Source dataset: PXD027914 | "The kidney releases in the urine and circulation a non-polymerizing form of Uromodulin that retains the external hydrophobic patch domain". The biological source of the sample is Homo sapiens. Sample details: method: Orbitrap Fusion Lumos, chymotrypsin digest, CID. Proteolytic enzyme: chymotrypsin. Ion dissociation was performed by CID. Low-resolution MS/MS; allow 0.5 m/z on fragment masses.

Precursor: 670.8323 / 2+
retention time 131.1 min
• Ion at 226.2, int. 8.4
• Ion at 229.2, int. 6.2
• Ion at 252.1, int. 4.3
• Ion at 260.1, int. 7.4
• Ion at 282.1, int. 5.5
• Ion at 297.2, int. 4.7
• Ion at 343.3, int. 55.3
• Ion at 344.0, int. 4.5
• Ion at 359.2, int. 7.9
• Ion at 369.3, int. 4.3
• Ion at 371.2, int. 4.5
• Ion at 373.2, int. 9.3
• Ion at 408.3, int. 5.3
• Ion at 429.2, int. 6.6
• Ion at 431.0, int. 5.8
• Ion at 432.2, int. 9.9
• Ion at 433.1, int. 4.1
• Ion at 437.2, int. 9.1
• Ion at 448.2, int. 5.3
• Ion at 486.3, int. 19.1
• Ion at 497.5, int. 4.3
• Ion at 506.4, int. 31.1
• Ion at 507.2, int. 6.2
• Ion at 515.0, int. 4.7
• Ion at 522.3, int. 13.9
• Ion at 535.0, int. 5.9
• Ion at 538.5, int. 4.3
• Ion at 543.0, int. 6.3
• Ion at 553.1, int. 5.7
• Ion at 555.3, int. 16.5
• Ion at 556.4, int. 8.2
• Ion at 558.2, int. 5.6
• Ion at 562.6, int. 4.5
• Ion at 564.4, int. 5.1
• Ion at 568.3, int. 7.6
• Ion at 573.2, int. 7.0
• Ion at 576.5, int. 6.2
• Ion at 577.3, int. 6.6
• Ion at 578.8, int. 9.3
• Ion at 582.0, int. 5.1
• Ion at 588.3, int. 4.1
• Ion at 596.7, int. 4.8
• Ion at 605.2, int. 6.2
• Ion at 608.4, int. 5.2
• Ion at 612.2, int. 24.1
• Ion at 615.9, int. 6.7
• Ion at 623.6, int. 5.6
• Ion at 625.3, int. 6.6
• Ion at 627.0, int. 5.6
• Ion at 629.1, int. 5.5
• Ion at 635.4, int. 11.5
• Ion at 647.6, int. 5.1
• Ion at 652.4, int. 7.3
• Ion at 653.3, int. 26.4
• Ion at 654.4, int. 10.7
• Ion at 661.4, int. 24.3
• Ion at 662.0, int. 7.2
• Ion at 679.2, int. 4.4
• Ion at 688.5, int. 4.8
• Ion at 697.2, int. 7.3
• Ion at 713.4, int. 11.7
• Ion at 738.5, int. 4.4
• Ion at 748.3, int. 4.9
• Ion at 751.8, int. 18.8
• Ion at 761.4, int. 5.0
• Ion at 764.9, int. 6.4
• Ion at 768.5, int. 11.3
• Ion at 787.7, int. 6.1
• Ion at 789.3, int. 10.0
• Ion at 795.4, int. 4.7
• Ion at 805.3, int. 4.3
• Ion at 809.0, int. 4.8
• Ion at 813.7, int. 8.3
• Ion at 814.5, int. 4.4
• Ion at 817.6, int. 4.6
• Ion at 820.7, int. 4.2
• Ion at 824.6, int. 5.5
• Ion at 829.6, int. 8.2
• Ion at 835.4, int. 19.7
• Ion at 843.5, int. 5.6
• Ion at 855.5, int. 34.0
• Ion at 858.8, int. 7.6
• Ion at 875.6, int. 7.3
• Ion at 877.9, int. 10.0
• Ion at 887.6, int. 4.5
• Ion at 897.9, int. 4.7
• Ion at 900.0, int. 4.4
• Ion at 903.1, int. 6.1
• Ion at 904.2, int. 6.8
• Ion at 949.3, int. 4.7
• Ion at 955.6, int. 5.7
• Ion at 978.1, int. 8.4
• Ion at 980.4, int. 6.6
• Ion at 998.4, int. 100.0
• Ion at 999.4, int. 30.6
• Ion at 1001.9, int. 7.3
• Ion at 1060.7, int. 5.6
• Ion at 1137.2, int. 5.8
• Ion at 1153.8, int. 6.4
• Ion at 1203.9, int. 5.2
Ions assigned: y4 343.3 | y5 +Y 506.4 | y6 +F 653.3 | y7 +D 768.5 | y8 +S 855.5 | b2 +VC(+57.02) 260.1 | b3 +L 373.2 | b4 +I 486.3 | b6 +SD 688.5 | b7 +F 835.4 | b8 +Y 998.4 | y6-H2O 635.4 | b5-H2O 555.3 | b8-H2O 980.4 | y5 13C 507.2 | b5-H2O 13C 556.4 | y6 13C 654.4 | b8 13C 999.4
Best match: VC(+57.02)LISDFYPGAV 0.99
Modified residues: carbamidomethylation on C2 | Calculated monoisotopic mass: 1339.6482 Da | Precursor mass error: +1.4 ppm | Bonds covered: 7 of 11 | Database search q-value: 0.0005 | Precursor neutral mass: 1339.650 Da | Cleavage: one end was not made by the enzyme | Stretches of unproven order: V1-C2, P9-V12